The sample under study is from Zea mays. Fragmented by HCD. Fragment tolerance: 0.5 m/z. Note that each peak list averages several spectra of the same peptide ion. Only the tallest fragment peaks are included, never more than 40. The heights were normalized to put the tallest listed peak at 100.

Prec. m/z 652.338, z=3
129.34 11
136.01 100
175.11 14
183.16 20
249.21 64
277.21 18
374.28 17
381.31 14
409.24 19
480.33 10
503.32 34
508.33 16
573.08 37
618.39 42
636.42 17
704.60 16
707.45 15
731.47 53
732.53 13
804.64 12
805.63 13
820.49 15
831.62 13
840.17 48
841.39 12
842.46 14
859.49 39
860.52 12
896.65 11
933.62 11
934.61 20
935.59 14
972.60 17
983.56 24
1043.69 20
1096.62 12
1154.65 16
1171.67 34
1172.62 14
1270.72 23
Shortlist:
  YLAEAHVQALQLDEAQR: firm, 99%
Mods: none | Elemental formula: C85H135N25O28 | Calculated mass: 1953.9908 Da | Explained intensity: 72% | Cleavages seen: 14 of 16 | Residues whose order the peaks leave open: E4-A5, A15-Q16
Matched peaks:
136.01,immonium Y
175.11,y1
249.21,a2
277.21,b2
374.28,y3
503.32,y4
618.39,y5
704.60,y12^2
731.47,y6
732.53,y6 isotope
804.64,y14^2
840.17,y15^2
842.46,y7-17
859.49,y7
860.52,y7 isotope
896.65,y16^2
972.60,y8
983.56,b9
1043.69,y9
1096.62,b10
1154.65,y10-17
1171.67,y10
1172.62,y10 isotope
1270.72,y11